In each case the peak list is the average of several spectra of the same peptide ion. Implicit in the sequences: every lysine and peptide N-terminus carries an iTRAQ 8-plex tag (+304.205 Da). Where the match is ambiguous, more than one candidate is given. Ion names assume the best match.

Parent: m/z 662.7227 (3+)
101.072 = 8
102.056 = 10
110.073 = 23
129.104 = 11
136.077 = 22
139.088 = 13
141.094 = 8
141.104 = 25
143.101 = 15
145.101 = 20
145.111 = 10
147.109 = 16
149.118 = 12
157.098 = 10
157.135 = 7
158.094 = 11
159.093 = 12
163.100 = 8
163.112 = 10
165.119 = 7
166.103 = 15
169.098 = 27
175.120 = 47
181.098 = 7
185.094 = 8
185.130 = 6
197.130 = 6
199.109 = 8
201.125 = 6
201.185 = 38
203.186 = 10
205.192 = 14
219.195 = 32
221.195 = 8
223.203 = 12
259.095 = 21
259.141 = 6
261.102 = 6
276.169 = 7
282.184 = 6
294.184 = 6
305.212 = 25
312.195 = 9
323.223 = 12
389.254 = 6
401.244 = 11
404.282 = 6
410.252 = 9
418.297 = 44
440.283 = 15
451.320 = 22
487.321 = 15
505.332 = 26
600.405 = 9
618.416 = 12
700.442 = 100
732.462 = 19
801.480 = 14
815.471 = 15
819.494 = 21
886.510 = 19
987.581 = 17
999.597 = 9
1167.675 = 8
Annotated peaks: y(1) 175.120, y(2) 276.169, y(3) 389.254, y(6) 700.442, y(7) 815.471, y(8) 886.510, y(9) 999.597, y(11) 1167.675, b(1) 418.297, b(2) 505.332, b(3) 618.416, b(4) 732.462, b(5) 819.494, b(7) 987.581, y(1)-NH3 158.094, y(2)-NH3 259.141, b(2)-H2O 487.321, b(3)-H2O 600.405, b(5)-H2O 801.480, int. PA-CO 141.104, int. SP-CO 157.098, int. AL-CO 157.135, int. PA 169.098, int. PT-H2O 181.098, int. SP 185.094, int. AL 185.130, int. PT 199.109, int. SI 201.125, int. PAL 282.184, int. PTL-H2O 294.184, int. PTL 312.195, cleaved tag 305.212
Leading candidate: ISINSPALADPTLITR
Certainty: 0.99
Runners-up: n/a
Mods: only the fixed ones
Molecular formula: C81[13C]7H152N23[15N]O27
Matched intensity: 56%
Backbone bonds with an ion: 12 of 15
From protein: Imidazole glycerol phosphate synthase subunit HisF (hisF, P60664)
Location: 100-115
Taxon: Escherichia coli

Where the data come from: The sample was sourced from Escherichia coli. Acquired with HCD fragmentation.